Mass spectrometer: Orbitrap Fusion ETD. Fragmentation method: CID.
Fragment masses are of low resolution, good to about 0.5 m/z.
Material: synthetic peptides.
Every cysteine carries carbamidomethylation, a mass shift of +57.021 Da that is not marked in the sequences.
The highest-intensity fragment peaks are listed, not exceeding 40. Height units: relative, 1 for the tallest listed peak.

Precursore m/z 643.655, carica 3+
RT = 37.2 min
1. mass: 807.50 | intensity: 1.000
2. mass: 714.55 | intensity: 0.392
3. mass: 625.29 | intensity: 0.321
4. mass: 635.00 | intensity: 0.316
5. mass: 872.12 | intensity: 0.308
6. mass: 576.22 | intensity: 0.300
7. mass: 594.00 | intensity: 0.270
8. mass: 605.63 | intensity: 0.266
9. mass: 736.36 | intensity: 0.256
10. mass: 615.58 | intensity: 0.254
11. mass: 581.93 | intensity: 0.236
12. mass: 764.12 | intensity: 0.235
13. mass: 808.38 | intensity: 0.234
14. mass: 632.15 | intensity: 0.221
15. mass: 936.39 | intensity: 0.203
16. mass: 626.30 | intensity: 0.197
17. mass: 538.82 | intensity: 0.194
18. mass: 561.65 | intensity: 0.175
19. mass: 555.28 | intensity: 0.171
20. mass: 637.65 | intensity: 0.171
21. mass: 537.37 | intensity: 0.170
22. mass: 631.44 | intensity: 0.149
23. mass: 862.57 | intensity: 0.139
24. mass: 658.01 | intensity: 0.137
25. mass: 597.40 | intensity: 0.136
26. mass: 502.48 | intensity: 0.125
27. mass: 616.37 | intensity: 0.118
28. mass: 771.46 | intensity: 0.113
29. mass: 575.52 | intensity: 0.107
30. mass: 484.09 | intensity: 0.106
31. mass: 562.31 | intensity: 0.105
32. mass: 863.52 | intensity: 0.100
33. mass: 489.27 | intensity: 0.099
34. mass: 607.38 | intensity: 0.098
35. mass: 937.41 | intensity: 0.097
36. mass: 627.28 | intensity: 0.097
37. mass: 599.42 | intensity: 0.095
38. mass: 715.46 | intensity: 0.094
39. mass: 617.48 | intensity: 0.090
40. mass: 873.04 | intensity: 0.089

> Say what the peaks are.
489.27	y4
576.22	y5
594.00	y10 2+
597.40	b11 2+ or b6-H2O
658.01	y11 2+
714.55	y12 2+
736.36	y6
764.12	y13 2+
807.50	y7 or y14 2+
872.12	y15 2+
936.39	y8
937.41	y8 M+1

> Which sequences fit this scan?
DAESVLKHLEACSSVQR (99%)

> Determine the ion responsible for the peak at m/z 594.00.
The peak at m/z 594.00 belongs to y10 2+, i.e. the last 10 residues (HLEACSSVQR), charge 2+.

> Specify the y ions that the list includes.
y4, y5, y6, y8, y10, y11, y12, y13 and y15.